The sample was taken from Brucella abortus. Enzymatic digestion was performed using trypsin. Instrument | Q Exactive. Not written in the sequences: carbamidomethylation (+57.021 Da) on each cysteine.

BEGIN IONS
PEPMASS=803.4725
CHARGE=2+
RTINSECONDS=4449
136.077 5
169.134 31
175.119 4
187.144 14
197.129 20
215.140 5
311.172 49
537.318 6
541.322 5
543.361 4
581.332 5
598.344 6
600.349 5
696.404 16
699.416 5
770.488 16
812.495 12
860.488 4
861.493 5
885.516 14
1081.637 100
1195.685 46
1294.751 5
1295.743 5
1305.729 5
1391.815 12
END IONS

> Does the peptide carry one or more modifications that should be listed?
None.

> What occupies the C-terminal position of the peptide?
R, that is, arginine.

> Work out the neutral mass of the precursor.
The neutral mass is 1604.930 Da, from (m/z − 1.00728) × 2.

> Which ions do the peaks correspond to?
mz,ion
175.12,y1 +R
543.36,y5
770.49,y7 +NL
885.52,y8 +D
1081.64,y10 +PV
541.32,y10(2+)
1195.69,y11 +N
598.34,y11(2+)
1294.75,y12 +V
696.40,y13(2+) +P
215.14,b2 +TL
197.13,b2-H2O
187.14,a2
311.17,int. PVN

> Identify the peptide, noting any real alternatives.
TLPVNPVDNLAALIR, 99%

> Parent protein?
Succinyl-diaminopimelate desuccinylase (dapE, Q576T3), residues 2 to 16.

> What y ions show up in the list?
y1, y5, y7, y8, y10, y11, y12 and y13.